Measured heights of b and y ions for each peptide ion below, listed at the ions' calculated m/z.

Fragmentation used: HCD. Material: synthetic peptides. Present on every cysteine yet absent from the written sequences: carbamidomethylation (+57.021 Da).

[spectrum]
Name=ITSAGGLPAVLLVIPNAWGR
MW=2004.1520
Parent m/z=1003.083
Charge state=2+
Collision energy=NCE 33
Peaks
175.12=113 [y1]
215.14=56 [b2]
487.25=104 [b6]
600.34=28 [b7]
700.35=345 [y6]
813.44=205 [y7]
912.51=174 [y8]
1025.59=186 [y9]
1138.67=262 [y10]
1237.74=96 [y11]
1308.78=42 [y12]
1405.83=999 [y13]
1575.94=52 [y15]
1632.96=39 [y16]

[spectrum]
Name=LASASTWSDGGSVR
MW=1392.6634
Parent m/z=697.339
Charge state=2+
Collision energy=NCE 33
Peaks
175.12=197 [y1]
185.13=482 [b2]
272.16=279 [b3]
343.20=37 [b4]
361.22=30 [y3]
418.24=55 [y4]
430.23=36 [b5]
432.20=38 [y8++]
475.26=699 [y5]
590.29=281 [y6]
677.32=920 [y7]
863.40=999 [y8]
964.45=640 [y9]
1033.46=78 [b11]
1051.48=906 [y10]
1122.52=319 [y11]
1209.55=583 [y12]
1280.59=201 [y13]

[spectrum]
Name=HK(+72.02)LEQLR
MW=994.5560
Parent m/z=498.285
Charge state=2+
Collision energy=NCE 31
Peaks
175.12=504 [y1]
288.20=28 [y2]
338.18=528 [b2]
416.26=99 [y3]
429.76=33 [y6++]
451.27=51 [b3]
545.30=89 [y4]
580.31=45 [b4]
658.39=999 [y5]
708.37=106 [b5]
821.45=70 [b6]
858.50=681 [y6]

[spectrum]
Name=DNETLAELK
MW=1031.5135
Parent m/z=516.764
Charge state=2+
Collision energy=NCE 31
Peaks
147.11=514 [y1]
230.08=999 [b2]
260.20=905 [y2]
287.18=43 [y5++]
337.71=8 [y6++]
359.12=193 [b3]
389.24=258 [y3]
460.17=60 [b4]
460.28=957 [y4]
573.25=25 [b5]
573.36=972 [y5]
674.41=998 [y6]
773.33=8 [b7]
803.45=640 [y7]
917.49=14 [y8]

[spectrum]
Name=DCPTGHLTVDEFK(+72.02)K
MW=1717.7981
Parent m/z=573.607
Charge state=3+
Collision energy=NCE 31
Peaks
147.11=502 [y1]
347.23=315 [y2]
494.30=212 [y3]
526.29=18 [y8++]
594.82=51 [y9++]
623.34=100 [y4]
673.85=105 [y11++]
722.38=999 [y12++]
738.37=145 [y5]
837.44=229 [y6]
938.48=189 [y7]
1051.57=175 [y8]
1245.65=103 [y10]

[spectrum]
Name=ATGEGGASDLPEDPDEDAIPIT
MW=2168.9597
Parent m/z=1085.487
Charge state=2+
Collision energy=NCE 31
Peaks
120.07=6 [y1]
173.09=17 [b2]
230.11=13 [b3]
233.15=76 [y2]
330.20=999 [y3]
359.16=26 [b4]
416.18=10 [b5]
443.29=33 [y4]
544.24=25 [b7]
631.27=13 [b8]
746.30=41 [b9]
859.38=98 [b10]
956.43=19 [b11]
970.47=6 [y9]
1085.47=6 [b12]
1200.50=88 [b13]
1297.55=9 [b14]
1311.60=7 [y12]
1412.58=5 [b15]
1424.68=4 [y13]
1541.62=7 [b16]
1727.69=2 [b18]
1811.82=2 [y18]
1840.77=3 [b19]

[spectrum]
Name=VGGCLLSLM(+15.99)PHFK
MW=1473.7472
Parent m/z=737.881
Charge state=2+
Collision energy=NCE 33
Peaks
147.11=368 [y1]
157.10=205 [b2]
214.12=109 [b3]
294.18=234 [y2]
431.24=211 [y3]
528.29=999 [y4]
675.33=270 [y5]
788.41=152 [y6]
875.44=793 [y7]
988.53=903 [y8]
1101.61=314 [y9]

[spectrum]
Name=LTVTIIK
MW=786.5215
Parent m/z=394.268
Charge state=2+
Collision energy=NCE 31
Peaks
147.11=473 [y1]
215.14=449 [b2]
260.20=255 [y2]
314.21=693 [b3]
373.28=48 [y3]
415.26=207 [b4]
474.33=389 [y4]
528.34=69 [b5]
573.40=999 [y5]
641.42=35 [b6]